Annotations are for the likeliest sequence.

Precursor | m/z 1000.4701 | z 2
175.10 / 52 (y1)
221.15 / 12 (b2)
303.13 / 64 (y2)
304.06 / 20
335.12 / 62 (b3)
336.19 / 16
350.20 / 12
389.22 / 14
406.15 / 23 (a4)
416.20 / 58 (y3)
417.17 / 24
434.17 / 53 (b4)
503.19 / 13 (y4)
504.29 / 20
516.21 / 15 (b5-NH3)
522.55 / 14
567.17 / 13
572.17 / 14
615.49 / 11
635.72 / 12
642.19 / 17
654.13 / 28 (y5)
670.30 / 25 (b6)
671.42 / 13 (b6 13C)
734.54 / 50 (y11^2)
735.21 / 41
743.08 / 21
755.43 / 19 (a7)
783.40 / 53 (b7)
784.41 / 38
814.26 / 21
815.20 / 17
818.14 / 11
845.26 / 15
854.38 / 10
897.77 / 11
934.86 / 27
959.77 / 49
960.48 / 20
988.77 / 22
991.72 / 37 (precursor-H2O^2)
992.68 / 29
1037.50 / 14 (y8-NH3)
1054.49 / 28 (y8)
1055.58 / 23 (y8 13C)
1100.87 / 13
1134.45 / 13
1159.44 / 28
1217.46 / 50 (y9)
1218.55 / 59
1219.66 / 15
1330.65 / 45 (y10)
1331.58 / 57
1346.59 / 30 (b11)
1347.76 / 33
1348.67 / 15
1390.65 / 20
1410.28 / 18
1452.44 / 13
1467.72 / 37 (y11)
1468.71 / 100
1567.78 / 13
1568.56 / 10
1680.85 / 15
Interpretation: YGNVVHLYERDC[+47.9847]SIQR (confidence 90%)
Modified residues: trioxidation on C12
Explained intensity: 46%
Backbone bonds with an ion: 12 of 15
Species: Xenopus laevis
Order not fixed by the main ion series: Y1-G2, E9-D11

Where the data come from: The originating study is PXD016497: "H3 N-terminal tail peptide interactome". Biological source: Xenopus laevis. Peptides were produced with trypsin as the protease. Acquired on Orbitrap Fusion with HCD. Low-resolution MS/MS; allow 0.5 m/z on fragment masses.